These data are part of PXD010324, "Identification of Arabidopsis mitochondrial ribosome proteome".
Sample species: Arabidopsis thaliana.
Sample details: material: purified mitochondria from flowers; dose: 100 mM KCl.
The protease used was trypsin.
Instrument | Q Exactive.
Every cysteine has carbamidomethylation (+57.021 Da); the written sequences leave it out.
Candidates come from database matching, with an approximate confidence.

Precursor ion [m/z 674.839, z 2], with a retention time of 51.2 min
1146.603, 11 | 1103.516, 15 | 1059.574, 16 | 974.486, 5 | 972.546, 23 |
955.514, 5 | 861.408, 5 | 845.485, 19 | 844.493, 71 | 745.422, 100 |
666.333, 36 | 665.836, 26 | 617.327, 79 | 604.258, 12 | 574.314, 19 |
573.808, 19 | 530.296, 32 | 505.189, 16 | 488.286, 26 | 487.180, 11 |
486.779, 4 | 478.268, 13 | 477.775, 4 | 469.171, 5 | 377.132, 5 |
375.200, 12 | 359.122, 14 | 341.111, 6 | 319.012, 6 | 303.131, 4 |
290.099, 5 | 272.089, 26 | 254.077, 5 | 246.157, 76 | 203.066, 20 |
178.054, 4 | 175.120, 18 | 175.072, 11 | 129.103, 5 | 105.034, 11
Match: DSSSQVKELEAR
Confidence in the match: high
Runners-up: none found
Calculated mass: 1347.6630 Da | Cleavages seen: 10 of 11 | Stretches of unproven order: D1-S2
Matched peaks: y1 175.120, y2 246.157, y3 375.200, y4 488.286, y5 617.327, y6 745.422, y7 844.493, y8 972.546, y8++ 486.779, y9 1059.574, y9++ 530.296, y10 1146.603, y10++ 573.808, b2 203.066, b3 290.099, b4 377.132, b5 505.189, b6 604.258, b8 861.408, b9 974.486, b10 1103.516, y8-NH3 955.514, y8-H2O++ 477.775, y8-NH3++ 478.268, b3-H2O 272.089, b4-H2O 359.122, b5-H2O 487.180, a2 175.072, precursor-H2O++ 665.836, precursor-NH3++ 666.333, internal SSQ 303.131, y10++ iso1 574.314